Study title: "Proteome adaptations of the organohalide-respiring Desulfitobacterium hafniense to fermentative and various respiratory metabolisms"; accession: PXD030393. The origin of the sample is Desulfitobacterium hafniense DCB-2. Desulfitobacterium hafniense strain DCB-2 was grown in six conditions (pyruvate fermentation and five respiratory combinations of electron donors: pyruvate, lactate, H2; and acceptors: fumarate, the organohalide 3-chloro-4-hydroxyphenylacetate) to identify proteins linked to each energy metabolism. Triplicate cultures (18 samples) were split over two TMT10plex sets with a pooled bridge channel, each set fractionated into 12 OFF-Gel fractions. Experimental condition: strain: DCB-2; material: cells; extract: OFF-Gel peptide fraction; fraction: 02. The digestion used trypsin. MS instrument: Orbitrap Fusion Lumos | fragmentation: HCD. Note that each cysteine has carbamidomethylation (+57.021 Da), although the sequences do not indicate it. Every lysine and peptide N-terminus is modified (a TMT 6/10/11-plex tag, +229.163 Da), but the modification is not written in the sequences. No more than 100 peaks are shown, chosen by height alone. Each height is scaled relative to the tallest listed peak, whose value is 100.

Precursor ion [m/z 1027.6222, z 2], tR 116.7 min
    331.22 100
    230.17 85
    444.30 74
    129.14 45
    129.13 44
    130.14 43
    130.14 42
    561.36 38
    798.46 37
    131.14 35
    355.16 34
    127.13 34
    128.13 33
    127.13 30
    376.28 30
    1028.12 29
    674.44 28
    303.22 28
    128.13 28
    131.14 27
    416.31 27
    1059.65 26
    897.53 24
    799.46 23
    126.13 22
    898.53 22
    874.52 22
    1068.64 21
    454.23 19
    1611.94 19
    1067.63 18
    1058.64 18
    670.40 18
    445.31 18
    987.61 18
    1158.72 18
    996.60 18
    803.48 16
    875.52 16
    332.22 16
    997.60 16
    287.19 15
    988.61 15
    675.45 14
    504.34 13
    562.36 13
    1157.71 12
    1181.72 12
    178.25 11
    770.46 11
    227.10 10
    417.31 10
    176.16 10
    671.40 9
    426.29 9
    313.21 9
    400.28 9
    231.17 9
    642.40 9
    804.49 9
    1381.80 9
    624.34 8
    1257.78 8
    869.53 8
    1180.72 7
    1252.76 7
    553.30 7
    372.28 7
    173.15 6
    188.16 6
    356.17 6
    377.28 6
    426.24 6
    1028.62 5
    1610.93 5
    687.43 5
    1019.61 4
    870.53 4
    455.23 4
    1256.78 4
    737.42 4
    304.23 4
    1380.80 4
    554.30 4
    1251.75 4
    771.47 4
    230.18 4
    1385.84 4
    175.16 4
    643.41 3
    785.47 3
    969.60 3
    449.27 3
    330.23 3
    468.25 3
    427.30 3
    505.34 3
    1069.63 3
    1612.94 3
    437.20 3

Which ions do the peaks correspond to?
  331.22 b1
  230.17 cleaved tag
  444.30 b2
  129.14 tag reporter
  129.13 tag reporter
  130.14 tag reporter
  130.14 tag reporter
  561.36 y3
  798.46 b5
  131.14 tag reporter
  355.16 int PEQ
  127.13 tag reporter
  128.13 tag reporter
  127.13 tag reporter
  376.28 y1
  674.44 y4
  303.22 a1
  128.13 tag reporter
  131.14 tag reporter
  416.31 a2
  897.53 b6
  799.46 b5 M+1
  126.13 tag reporter
  898.53 b6 M+1
  874.52 y6
  1068.64 b8 M+1
  454.23 int PEQV
  1067.63 b8
  1058.64 y8
  670.40 b4
  445.31 b2 M+1
  987.61 y7
  996.60 b7
  803.48 y5
  875.52 y6 M+1
  332.22 b1 M+1
  997.60 b7 M+1
  988.61 y7 M+1
  675.45 y4 M+1
  504.34 y2
  562.36 y3 M+1
  1157.71 y9
  770.46 a5
  227.10 int PE
  417.31 a2 M+1
  671.40 b4 M+1
  426.29 b2-H2O
  231.17 cleaved tag M+1
  642.40 a4
  804.49 y5 M+1
  624.34 int PEQVVA
  869.53 a6
  1180.72 b9
  553.30 int PEQVV
  356.17 int PEQ M+1
  377.28 y1 M+1
  1610.93 y13
  870.53 a6 M+1
  455.23 int PEQV M+1
  1256.78 y10
  304.23 a1 M+1
  1380.80 b11
  554.30 int PEQVV M+1
  1251.75 b10
  771.47 a5 M+1
  643.41 a4 M+1
  785.47 y5-H2O
  969.60 y7-H2O
  468.25 int LPEQ
  427.30 b2-H2O M+1
  505.34 y2 M+1
  1069.63 b8 M+2

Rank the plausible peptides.
TLPEQVVALAELGQK, almost certain, 99%

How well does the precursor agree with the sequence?
Calculation gives m/z 1027.6167, hence an error of +5.3 ppm.

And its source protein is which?
Orotidine 5'-phosphate decarboxylase (pyrF, B8FT07), residues 149 to 163.

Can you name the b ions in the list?
b1, b2, b4, b5, b6, b7, b8, b9, b10 and b11.